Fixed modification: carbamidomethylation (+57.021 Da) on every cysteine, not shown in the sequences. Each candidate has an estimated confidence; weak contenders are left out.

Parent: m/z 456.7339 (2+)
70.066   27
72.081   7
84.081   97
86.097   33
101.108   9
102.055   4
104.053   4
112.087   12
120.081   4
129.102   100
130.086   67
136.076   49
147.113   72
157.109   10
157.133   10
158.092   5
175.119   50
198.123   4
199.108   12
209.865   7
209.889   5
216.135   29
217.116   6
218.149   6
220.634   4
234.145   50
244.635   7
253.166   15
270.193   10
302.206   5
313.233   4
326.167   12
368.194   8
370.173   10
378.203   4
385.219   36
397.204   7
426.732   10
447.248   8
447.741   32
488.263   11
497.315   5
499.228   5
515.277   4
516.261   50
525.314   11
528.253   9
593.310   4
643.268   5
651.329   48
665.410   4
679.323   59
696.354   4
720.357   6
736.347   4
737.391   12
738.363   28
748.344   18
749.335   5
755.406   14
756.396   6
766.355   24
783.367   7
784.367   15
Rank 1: IRDMYSK (confident)
Molecular formula: C39H65N11O12S
Theoretical neutral mass: 911.4535 Da
Error: -0.3 ppm
Intensity explained: 71%
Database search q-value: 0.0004
Neutral mass: 911.453 Da
Peak labels: 147.113 is y1, 234.145 is y2, 397.204 is y3, 528.253 is y4, 270.193 is b2, 385.219 is b3, 516.261 is b4, 679.323 is b5, 766.355 is b6, 129.102 is y1-H2O, 130.086 is y1-NH3, 216.135 is y2-H2O, 217.116 is y2-NH3, 253.166 is b2-NH3, 368.194 is b3-NH3, 499.228 is b4-NH3, 748.344 is b6-H2O, 749.335 is b6-NH3, 488.263 is a4, 651.329 is a5, 738.363 is a6, 84.081 is imm(K-NH3), 86.097 is imm(L/I), 101.108 is imm(K), 104.053 is imm(M), 112.087 is imm(R-NH3), 136.076 is imm(Y)

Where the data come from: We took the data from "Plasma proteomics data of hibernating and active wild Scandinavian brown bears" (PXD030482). The sample was sourced from Ursus arctos arctos. Experimental condition: material: blood plasma (EDTA); extract: 50K MWCO filter permeate. The protease here was trypsin. How were the spectra acquired? On Q Exactive HF, using HCD.